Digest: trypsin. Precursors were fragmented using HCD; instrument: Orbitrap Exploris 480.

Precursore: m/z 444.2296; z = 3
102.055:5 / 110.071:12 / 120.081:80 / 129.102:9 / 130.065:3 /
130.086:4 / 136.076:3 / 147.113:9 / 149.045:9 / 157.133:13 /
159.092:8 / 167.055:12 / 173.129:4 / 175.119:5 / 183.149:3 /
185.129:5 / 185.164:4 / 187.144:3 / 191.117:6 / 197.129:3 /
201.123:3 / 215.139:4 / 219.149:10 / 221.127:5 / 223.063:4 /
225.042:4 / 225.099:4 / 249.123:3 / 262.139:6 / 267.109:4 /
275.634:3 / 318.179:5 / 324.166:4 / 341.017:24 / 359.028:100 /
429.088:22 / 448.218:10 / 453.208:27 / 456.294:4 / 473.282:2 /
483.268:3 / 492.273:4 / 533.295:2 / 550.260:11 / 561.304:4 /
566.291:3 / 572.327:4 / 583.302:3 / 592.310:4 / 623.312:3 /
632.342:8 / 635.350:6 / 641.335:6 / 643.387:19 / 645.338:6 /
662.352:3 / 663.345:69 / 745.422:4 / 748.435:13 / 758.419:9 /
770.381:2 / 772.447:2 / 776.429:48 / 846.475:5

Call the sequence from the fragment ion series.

Precursor at m/z 444.2296 and 3+, hence neutral mass 1329.667 Da.

y series, C-terminal residue first, counted from water plus a proton (19.018):
y1 147.113: +128.095 = K
y2 262.139: +115.026 = D
y3 448.218: +186.079 = W
y4 561.304: +113.086 = L/I
y5 632.342: +71.038 = A
y6 745.422: +113.080 = L/I
y7 846.475: +101.053 = T
Delta mass, final y ion to intact peptide (MH+): 484.20 = residues left unassigned

Combined: [484.20]TLALWDK. These steps give only the mass of each gap. Any L could be I.

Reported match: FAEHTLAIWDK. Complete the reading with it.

FAEH accounts for the 484.20 gap (calc. 484.207).
The whole peptide comes to 1329.672 Da, against 1329.667 measured.

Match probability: 0.99
Peak assignments:
E immonium: 102.06
H immonium: 110.07
F immonium: 120.08
y1-H2O: 129.10
y1-NH3: 130.09
y1: 147.11
W immonium: 159.09
a2: 191.12
y2: 262.14
y3: 448.22
y8-H2O++: 483.27
y8++: 492.27
y4: 561.30
y10-H2O++: 583.30
y10++: 592.31
y5: 632.34
y6: 745.42
b7: 770.38
y7: 846.48